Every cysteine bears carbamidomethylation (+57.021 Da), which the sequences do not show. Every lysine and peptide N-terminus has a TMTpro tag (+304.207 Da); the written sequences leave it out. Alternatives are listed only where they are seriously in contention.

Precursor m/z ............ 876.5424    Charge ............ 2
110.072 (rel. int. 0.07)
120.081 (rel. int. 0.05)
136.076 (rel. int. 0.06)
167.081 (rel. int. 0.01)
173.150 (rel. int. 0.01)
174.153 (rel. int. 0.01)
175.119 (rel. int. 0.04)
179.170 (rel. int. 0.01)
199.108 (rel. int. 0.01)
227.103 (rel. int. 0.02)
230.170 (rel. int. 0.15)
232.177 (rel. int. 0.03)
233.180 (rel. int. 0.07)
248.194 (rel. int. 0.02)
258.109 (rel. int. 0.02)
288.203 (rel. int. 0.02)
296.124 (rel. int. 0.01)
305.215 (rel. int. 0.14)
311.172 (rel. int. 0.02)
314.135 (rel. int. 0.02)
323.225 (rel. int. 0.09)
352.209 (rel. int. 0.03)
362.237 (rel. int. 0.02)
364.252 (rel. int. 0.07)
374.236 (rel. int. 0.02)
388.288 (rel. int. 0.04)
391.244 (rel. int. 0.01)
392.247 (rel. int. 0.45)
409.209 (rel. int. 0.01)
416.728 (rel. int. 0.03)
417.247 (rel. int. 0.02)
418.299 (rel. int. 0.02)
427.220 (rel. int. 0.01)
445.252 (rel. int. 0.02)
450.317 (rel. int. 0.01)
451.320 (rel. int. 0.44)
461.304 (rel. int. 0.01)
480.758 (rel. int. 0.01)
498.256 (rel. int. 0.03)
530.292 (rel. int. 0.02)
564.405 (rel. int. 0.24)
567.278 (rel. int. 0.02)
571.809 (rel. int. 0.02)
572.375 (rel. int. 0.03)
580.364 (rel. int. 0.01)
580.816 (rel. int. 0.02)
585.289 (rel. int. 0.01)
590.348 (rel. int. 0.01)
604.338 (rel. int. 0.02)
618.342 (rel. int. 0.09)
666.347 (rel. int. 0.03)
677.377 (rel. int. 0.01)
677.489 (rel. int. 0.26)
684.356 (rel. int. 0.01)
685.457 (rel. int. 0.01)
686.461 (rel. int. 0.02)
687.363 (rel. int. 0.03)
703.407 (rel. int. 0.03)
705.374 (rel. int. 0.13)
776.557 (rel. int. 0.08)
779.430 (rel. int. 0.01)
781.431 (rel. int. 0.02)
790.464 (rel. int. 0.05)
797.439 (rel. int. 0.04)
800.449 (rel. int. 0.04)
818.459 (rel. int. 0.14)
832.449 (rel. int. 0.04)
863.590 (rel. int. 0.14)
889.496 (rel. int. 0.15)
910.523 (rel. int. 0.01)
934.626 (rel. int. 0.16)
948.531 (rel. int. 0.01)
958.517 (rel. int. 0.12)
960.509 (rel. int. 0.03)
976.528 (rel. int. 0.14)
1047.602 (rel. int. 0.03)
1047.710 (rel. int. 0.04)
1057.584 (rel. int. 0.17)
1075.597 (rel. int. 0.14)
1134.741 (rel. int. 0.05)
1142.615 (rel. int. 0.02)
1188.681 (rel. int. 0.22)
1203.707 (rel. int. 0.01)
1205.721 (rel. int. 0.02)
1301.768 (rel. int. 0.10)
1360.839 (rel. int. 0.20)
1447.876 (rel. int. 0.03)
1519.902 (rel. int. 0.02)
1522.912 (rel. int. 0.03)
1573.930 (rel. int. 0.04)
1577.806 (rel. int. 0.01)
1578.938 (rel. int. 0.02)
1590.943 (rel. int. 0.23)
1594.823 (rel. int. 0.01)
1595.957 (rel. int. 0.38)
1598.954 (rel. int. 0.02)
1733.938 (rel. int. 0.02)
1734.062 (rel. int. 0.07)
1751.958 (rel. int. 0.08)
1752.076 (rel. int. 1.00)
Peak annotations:
451.32: y1 +K
564.41: y2 +I
677.49: y3 +I
776.56: y4 +V
863.59: y5 +S
934.63: y6 +A
1047.71: y7 +I
1134.74: y8 +S
1360.84: y10 +PE
392.25: b1 +S
618.34: b3 +PE
705.37: b4 +S
818.46: b5 +I
889.50: b6 +A
976.53: b7 +S
1075.60: b8 +V
1188.68: b9 +I
1301.77: b10 +I
687.36: b4-H2O
800.45: b5-H2O
958.52: b7-H2O
1057.58: b8-H2O
364.25: a1
461.30: a2
590.35: a3
677.38: a4
790.46: a5
948.53: a7
1047.60: a8
1752.08: p
199.11: internal-PE-CO
227.10: internal-PE
296.12: internal-PES-H2O
314.14: internal-PES
427.22: internal-PESI
498.26: internal-PESIA
585.29: internal-PESIAS
305.22: intact tag
Proposed sequence: SPESIASVIIK
How sure: 0.99
Next best: none
Chemical formula: C67[13C]14H140N14[15N]4O23 | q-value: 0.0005 | Protein match: Cadherin-5 (CDH5, A0A9F5MT45) | Residues: 347-357 | Species: Python bivittatus

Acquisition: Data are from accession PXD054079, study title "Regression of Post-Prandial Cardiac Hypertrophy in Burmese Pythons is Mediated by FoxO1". This one is from Python bivittatus. Experimental condition: material: heart ventricle tissue; mixed: pooled feeding timepoints (TMT multiplex). For digestion, trypsin was used. Instrument used: Q Exactive HF-X. These are deconvoluted peaks, so an ion of higher charge, the precursor included, can appear at its 1+ m/z.